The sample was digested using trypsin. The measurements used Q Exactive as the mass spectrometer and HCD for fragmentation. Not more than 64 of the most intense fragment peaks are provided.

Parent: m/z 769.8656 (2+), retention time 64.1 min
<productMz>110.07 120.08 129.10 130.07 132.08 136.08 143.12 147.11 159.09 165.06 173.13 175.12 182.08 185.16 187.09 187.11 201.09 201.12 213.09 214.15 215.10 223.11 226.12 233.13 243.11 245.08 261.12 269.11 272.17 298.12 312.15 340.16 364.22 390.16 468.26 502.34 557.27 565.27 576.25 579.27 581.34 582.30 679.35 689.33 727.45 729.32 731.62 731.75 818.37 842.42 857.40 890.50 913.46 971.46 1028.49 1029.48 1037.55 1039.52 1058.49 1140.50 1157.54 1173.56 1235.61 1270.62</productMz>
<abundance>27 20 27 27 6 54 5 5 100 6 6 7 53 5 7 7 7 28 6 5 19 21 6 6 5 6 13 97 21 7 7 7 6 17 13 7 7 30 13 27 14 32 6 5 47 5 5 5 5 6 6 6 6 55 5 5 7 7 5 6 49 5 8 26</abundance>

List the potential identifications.
K[+114.0429]PNQPYEWISY (prob. 0.98)

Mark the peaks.
182.08 -> y1 +Y | 269.11 -> y2 +S | 582.30 -> b4 | 679.35 -> b5 +P | 842.42 -> b6 +Y | 971.46 -> b7 +E | 1157.54 -> b8 +W | 579.27 -> b8 2+ | 1270.62 -> b9 +I | 565.27 -> b4-NH3 | 173.13 -> IS-CO internal | 201.12 -> IS internal | 226.12 -> QP internal | 233.13 -> PY-CO internal | 243.11 -> NQ internal | 261.12 -> PY internal | 340.16 -> PNQ internal | 390.16 -> PYE internal | 576.25 -> PYEW internal | 689.33 -> PYEWI internal | 729.32 -> PNQPYE internal | 136.08 -> imm(Y) | 159.09 -> imm(W)